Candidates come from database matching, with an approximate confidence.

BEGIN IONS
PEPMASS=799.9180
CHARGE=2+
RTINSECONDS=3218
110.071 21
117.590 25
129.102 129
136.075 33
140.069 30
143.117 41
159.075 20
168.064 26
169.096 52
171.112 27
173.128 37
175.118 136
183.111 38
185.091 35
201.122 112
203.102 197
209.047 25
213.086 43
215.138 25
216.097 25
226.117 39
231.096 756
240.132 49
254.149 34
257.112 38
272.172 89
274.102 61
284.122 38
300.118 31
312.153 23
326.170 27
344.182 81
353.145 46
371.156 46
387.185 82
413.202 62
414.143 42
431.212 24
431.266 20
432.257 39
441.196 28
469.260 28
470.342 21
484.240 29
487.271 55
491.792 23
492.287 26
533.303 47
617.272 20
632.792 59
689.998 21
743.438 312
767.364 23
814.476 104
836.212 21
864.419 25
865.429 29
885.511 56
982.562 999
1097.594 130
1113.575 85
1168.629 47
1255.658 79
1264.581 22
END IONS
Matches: {"TEISADPAAPLTGTVR": "firm"}
Modifications: none; Error: -6.1 ppm; Explained intensity: 76%; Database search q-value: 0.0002; From protein: Putative site-specific recombinase transmembrane protein (NITMOv2_1330, A0A0K2G9Y1); Species: Nitrospira moscoviensis; Observed mass: 1597.821 Da; Stretches of unproven order: T1-E2, P10-L11, G13-V15
Identified fragments:
175.118	y1
432.257	y4
533.303	y5
743.438	y7
814.476	y8
885.511	y9
982.562	y10
491.792	y10^2+
1097.594	y11
1168.629	y12
1255.658	y13
231.096	b2
344.182	b3
431.212	b4
617.272	b6
213.086	b2-18
326.170	b3-18
413.202	b4-18
484.240	b5-18
203.102	a2
159.075	internal SA
169.096	internal PA
173.128	internal IS-28
183.111	internal IS-18
201.122	internal IS
215.138	internal LT
240.132	internal PAA
274.102	internal SAD
284.122	internal ADP
371.156	internal SADP
387.185	internal ISAD

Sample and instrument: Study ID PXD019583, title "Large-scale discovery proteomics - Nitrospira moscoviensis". Derived from Nitrospira moscoviensis. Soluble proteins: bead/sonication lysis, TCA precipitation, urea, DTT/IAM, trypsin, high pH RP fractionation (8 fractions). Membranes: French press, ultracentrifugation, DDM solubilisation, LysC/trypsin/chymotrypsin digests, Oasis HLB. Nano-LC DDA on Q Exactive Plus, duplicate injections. Sample details: run type: fraction series; strain: M-1; genome: NZ_CP011801.1; material: cells; medium: NOB mineral salts medium with nitrite; setting: membrane bioreactor, steady state; extract: soluble protein fraction, high pH reversed-phase fractionated; fraction: high pH fraction 3. The proteins were cleaved with trypsin.